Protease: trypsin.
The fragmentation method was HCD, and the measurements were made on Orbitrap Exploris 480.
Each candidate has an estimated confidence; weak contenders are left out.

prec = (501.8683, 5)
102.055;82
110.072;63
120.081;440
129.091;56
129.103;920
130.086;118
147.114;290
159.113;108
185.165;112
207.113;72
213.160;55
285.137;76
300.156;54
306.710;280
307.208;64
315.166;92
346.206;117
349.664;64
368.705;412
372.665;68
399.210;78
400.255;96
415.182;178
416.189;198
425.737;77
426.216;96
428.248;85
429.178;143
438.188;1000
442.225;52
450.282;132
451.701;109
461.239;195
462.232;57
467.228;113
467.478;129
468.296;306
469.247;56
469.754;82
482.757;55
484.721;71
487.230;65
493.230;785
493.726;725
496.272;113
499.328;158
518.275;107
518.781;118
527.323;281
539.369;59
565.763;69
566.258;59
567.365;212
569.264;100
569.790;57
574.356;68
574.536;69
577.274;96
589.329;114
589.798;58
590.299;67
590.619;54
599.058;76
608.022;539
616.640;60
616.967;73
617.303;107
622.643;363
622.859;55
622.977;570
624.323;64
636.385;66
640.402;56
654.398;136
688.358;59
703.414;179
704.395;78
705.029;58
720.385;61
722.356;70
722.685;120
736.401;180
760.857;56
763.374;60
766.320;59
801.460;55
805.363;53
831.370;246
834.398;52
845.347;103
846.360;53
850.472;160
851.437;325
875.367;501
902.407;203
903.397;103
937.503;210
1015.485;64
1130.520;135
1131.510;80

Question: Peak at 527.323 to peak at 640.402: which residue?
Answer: Delta = 113.079; match: leucine or isoleucine (L/I) (residue mass 113.084).

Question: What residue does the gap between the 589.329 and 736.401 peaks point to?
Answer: Between the peaks lies a gap of 147.072, matching phenylalanine (F), for which the residue mass is 147.068.

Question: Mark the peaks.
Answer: 147.114 = y1 +K | 346.206 = y3 +AQ | 461.239 = y4 +D | 589.329 = y5 +K | 736.401 = y6 +F | 368.705 = y6^2+ | 851.437 = y7 +D | 426.216 = y7^2+ | 482.757 = y8^2+ +L | 518.275 = y9^2+ +A | 590.299 = y15^3+ | 622.643 = y16^3+ +P | 722.356 = y19^3+ +GEI | 213.160 = b2 +IV | 527.323 = b5 +KGE | 640.402 = b6 +I | 129.103 = y1-H2O | 130.086 = y1-NH3 | 834.398 = y7-NH3 | 185.165 = a2 | 499.328 = a5 | 300.156 = GEI internal | 315.166 = KGE internal | 415.182 = DALD internal | 428.248 = KGEI internal | 462.232 = FKDA internal | 102.055 = imm. E | 120.081 = imm. F | 518.781 = y9^2+ 13C | 622.977 = y16^3+ 13C | 722.685 = y19^3+ 13C

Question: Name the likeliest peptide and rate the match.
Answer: {"IVKGEIPAREDFDALDFKDAQK": "99%"}
Probably co-isolated: RLPTVSFEDKLAK, 3+, precursor 501.96. Ions: 468.296 = b4 | 567.365 = b5 | 574.356 = y5 | 654.398 = b6 | 801.460 = b7 | 850.472 = y7 | 937.503 = y8